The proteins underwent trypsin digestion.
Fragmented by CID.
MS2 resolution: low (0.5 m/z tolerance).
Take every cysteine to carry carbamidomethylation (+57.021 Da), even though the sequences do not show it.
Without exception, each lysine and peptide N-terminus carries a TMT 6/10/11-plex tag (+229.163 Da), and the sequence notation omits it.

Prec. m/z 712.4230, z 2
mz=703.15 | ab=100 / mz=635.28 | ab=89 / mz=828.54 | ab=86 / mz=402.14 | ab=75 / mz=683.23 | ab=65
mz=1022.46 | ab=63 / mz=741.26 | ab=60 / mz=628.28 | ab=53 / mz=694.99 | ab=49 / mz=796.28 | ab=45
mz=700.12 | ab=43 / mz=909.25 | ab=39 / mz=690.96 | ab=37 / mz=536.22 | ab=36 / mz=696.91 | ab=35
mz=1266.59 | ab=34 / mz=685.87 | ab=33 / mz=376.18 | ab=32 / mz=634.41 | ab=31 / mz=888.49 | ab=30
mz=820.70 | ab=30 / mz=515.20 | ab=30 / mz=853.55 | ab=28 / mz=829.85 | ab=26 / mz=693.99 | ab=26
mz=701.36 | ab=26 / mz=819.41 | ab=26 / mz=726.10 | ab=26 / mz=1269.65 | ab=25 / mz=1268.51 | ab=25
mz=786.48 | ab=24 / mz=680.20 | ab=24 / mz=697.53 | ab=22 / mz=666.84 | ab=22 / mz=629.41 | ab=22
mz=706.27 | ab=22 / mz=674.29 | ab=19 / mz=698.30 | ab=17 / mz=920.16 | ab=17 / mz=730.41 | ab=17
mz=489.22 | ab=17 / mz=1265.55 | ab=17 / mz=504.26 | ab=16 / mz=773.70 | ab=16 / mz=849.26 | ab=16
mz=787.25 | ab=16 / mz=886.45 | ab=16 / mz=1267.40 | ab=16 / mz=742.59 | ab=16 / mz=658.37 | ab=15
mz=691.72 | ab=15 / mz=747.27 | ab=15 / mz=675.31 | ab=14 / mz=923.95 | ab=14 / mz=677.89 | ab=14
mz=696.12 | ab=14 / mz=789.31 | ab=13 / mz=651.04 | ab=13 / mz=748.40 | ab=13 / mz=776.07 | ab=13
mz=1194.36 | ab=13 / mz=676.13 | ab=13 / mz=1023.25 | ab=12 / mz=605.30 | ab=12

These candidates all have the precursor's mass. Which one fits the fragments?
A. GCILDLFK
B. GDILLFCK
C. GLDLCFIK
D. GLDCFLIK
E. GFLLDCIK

Option B, GDILLFCK. Count the b and y ions that match: 2 for A, 11 for B, 6 for C, 5 for D and 2 for E.

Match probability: 99%
Fragment annotation: 376.18 [y1+], 402.14 [b2+], 515.20 [b3+], 536.22 [y2+], 628.28 [b4+], 629.41 [b4+ iso1], 683.23 [y3+], 703.15 [precursor-H2O++], 741.26 [b5+], 796.28 [y4+], 888.49 [b6+], 909.25 [y5+], 1022.46 [y6+]